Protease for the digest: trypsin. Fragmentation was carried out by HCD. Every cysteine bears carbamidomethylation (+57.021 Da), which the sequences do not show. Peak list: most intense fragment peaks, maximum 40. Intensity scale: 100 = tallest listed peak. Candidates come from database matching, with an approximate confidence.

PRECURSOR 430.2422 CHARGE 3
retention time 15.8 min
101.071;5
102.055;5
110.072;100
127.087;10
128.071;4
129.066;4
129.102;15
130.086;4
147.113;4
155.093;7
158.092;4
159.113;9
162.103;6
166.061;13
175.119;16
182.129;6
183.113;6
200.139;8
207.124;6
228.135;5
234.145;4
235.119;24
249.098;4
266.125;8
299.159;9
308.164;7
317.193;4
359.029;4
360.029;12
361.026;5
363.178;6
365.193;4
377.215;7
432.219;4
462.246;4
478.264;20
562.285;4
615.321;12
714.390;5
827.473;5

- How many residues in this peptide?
  It has 11 residues.

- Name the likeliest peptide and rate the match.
  PHQVLVHTTTR
Conf.: 0.99
Runners-up: none close

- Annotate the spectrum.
  101.071 -> imm(Q), 110.072 -> imm(H), 158.092 -> y1-NH3, 175.119 -> y1, 200.139 -> int QV-CO, 207.124 -> a2, 228.135 -> int QV, 235.119 -> b2, 266.125 -> int HQ, 299.159 -> y5-H2O^2+, 308.164 -> y5^2+, 363.178 -> b3, 365.193 -> int HQV, 377.215 -> y3, 462.246 -> b4, 478.264 -> y4, 615.321 -> y5, 714.390 -> y6, 827.473 -> y7